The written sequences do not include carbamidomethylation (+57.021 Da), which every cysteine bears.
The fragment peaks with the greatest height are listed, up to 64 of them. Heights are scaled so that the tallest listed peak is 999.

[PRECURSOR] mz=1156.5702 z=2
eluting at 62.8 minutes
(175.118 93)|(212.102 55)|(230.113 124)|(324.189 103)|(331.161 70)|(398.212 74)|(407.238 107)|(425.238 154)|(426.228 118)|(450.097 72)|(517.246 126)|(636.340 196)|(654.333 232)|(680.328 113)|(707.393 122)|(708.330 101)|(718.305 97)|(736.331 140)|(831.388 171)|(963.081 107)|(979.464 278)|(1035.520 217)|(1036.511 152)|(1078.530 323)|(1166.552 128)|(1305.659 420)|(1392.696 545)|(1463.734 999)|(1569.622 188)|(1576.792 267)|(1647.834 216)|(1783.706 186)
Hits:
1. STLTDM[Oxidation]AIASGGIVFGDDADLVK [0.90]
Chemical formula: C99H162N24O37S | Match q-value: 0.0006 | Source protein: Heat shock protein 60A (Hsp60A, O02649) | Position in protein: 307-329 | Measured neutral mass: 2311.126 Da | Order not shown by the fragments: S1-M6, G11-I13, F15-K23
Interpreted peaks:
979.464 y9
1078.530 y10 +V
1305.659 y13 +GGI
1392.696 y14 +S
1463.734 y15 +A
1576.792 y16 +I
1647.834 y17 +A
736.331 b7
718.305 b7-H2O
831.388 b8-H2O

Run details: This one is from Drosophila melanogaster. Sample details: strain: S2 cells; material: nuclear extract; extract: immunoprecipitation eluate. Peptides were generated by digestion with trypsin. Acquired on Orbitrap Fusion Lumos.